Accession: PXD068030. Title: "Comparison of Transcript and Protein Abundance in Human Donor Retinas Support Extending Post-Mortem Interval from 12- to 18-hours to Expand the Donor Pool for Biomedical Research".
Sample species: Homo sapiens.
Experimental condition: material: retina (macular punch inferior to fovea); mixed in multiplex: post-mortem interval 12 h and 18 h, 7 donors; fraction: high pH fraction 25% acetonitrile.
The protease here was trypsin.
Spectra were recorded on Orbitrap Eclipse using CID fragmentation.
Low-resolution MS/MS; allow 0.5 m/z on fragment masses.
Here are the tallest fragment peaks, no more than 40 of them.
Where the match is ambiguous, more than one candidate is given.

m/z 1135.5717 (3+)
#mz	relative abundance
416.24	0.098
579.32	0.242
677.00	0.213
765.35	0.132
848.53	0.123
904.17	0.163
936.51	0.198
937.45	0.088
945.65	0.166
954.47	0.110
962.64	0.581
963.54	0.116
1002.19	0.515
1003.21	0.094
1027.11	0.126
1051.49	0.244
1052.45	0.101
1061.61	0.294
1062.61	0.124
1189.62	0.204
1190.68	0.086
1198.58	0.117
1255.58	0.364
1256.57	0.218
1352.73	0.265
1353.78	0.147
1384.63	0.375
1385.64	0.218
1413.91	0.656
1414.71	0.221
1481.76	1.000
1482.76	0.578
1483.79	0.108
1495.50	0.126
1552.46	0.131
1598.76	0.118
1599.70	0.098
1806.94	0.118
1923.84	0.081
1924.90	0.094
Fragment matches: 416.24 is y3 +LQR | 579.32 is y4 +Y | 765.35 is y5 +W | 936.51 is y7 +GN | 1051.49 is y8 +D | 1198.58 is y9 +F | 1255.58 is y10 +G | 1384.63 is y11 +E | 1598.76 is y13 +TI | 1923.84 is y16 +PEV | 1027.11 is y17^2 +E | 848.53 is b5 | 1061.61 is b7 +NV | 1189.62 is b8 +Q | 1352.73 is b9 +Y | 677.00 is b9^2 | 1481.76 is b10 +E | 1806.94 is b13 +PEV | 904.17 is b13^2 | 954.47 is b14^2 +T | 1413.91 is b22^2 | 1495.50 is b23^2 +Y | 945.65 is b14-18^2 | 1002.19 is b15-18^2 | 962.64 is y16^2 or b6 | 937.45 is y7 13C | 1052.45 is y8 13C | 1062.61 is b7 13C | 1190.68 is b8 13C | 1256.57 is y10 13C | 1353.78 is b9 13C | 1385.64 is y11 13C | 1482.76 is b10 13C | 1599.70 is y13 13C | 1924.90 is y16 13C
Best hit: (+304.21)-ESLTLNVQYEPEVTIEGFDGNWYLQR
Match probability: 0.99
Other possibilities: none
Chemical formula: C148[13C]7H231N35[15N]2O49
Precursor error: +1.1 ppm
Explained intensity: 93%
Backbone bonds with an ion: 15 of 25
Protein: Nectin-1 (NECTIN1, Q15223)
Residues: 237-262
Organism: Homo sapiens
Observed mass: 3403.693 Da
Order not shown by the fragments: E1-L5, N6-V7, P11-V13, G20-N21, L24-R26